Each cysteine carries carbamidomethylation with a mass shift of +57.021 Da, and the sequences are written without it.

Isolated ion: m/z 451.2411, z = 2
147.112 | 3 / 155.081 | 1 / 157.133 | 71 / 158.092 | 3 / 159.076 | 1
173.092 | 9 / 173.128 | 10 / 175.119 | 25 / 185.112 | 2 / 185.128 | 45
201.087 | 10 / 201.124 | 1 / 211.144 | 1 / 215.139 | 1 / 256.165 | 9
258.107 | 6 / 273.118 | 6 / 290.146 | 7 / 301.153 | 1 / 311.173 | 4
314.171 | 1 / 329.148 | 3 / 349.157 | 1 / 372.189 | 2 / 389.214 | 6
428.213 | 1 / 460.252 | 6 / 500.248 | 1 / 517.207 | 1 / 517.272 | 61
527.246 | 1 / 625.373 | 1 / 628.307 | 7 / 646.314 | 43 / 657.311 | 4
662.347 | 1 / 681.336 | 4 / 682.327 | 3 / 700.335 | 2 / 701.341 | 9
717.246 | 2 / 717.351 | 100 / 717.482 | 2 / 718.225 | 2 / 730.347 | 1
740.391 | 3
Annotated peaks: y1 +R at 175.119; y2 +D at 290.146; y3 +V at 389.214; y4 +A at 460.252; y5 +G at 517.272; y6 +E at 646.314; y7 +A at 717.351; b2 +AL at 185.128; b3 +A at 256.165; y1-NH3 at 158.092; y2-NH3 at 273.118; y3-NH3 at 372.189; y5-NH3 at 500.248; y6-H2O at 628.307; a2 at 157.133; internal-AE-CO at 173.092; internal-AE at 201.087; internal-AEG at 258.107; internal-LAE at 314.171; internal-AEGA at 329.148
Proposed peptide: ALAEGAVDR (prob. 99%)
Mods: none
Chemical formula: C37H64N12O14
Precursor error: +1.3 ppm
Matched intensity: 87%
Bonds covered: 7 of 8
Protein match: Zn-dependent protease (B9G79_13770, A0A1Z3NAS2)
Residues: 207-215
Precursor neutral mass: 900.468 Da
Stretches of unproven order: A1-L2

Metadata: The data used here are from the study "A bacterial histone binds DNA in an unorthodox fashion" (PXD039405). Sample details: organism: Bdellovibrio bacteriovorus; material: cells; extract: whole cell extract; method: Q Exactive, HCD, 120 min gradient. Proteolysis: trypsin. The spectra were recorded with HCD fragmentation.